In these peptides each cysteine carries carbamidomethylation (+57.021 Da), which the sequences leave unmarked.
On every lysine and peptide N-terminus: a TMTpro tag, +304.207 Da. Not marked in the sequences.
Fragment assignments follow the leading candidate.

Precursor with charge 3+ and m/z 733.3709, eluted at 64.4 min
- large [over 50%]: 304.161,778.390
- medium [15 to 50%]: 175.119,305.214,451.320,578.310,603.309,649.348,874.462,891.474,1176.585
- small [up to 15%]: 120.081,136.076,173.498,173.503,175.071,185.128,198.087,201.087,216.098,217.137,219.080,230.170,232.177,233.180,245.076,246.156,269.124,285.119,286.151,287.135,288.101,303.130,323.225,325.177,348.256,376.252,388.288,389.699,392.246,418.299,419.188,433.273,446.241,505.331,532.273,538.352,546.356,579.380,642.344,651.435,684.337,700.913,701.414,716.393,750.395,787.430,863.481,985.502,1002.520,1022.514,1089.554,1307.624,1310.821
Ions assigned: 175.12 y1 +R, 304.16 y2 +E, 419.19 y3 +D, 532.27 y4 +L, 603.31 y5 +A, 716.39 y6 +L, 787.43 y7 +A, 874.46 y8 +S, 1002.52 y9 +Q, 1089.55 y10 +S, 1176.59 y11 +S, 1307.62 y12 +M, 376.25 b1 +A, 578.31 b3 +SD, 649.35 b4 +A, 778.39 b5 +E, 891.47 b6 +I, 1022.51 b7 +M, 286.15 y2-18, 287.14 y2-17, 985.50 y9-17, 348.26 a1, 750.40 a5, 863.48 a6, 175.07 int SS, 185.13 int AL, 198.09 int SQ-18, 201.09 int AE, 216.10 int SQ, 219.08 int MS, 245.08 int DE, 285.12 int SSQ-18, 303.13 int SSQ, 305.21 intact tag
Peptide: ASDAEIMSSQSALALDER (confidence 0.99)
Mods: only the fixed ones
Chemical formula: C84[13C]7H153N23[15N]2O35S
Calculated mass: 2197.0857 Da
Explained intensity: 74%
Backbone bonds with an ion: 16 of 17
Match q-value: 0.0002
Taxon: Rattus norvegicus

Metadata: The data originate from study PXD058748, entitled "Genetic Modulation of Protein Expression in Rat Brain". This one is from Rattus norvegicus. Recorded for this sample: material: whole brain. Proteins were cut into peptides with trypsin. Setup: Orbitrap Fusion, HCD.